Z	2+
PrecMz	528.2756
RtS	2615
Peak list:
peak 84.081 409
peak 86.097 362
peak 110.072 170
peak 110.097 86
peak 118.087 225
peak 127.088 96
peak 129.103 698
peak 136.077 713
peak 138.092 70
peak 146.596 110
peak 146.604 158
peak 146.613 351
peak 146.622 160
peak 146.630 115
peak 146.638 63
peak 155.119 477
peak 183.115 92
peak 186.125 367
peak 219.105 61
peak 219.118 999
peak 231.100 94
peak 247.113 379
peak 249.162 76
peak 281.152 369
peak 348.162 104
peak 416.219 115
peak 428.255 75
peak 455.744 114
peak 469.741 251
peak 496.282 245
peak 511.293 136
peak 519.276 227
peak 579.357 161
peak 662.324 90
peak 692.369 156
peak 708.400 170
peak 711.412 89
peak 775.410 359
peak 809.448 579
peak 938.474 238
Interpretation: M[+15.9949]VTEGKIYV
Probability: 0.99
Could also be: -
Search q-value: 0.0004
Order taken from the database: M1-V2, G5-K6
Peak annotations:
m/z 118.087: y1
m/z 281.152: y2
m/z 579.357: y5
m/z 708.400: y6
m/z 809.448: y7
m/z 247.113: b2
m/z 348.162: b3
m/z 662.324: b6
m/z 775.410: b7
m/z 938.474: b8
m/z 469.741: b8^2
m/z 183.115: b2-CH4SO
m/z 711.412: b7-CH4SO
m/z 219.118: a2
m/z 496.282: precursor-CH4SO^2
m/z 519.276: precursor-H2O^2
m/z 186.125: int GK
m/z 231.100: int TE
m/z 416.219: int TEGK
m/z 428.255: int EGKI
m/z 84.081: Imm-K-NH3
m/z 86.097: Imm-L/I
m/z 136.077: Imm-Y

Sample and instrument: The sample comes from Homo sapiens. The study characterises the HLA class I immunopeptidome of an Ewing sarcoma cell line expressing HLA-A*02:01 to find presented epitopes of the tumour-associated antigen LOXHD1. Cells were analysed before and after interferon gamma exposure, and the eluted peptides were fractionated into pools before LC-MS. Experimental condition: run type: fraction series; strain: SK-N-MC expressing HLA-A*02:01; material: cells; health: Ewing sarcoma; treatment: interferon gamma; dose: 100 IU/mL; time: 24 h; extract: HLA class I peptides (bb7.2 immunoprecipitation); fraction: 8. Undigested sample; no protease applied. Mass spectrometer Orbitrap Fusion, fragmentation HCD.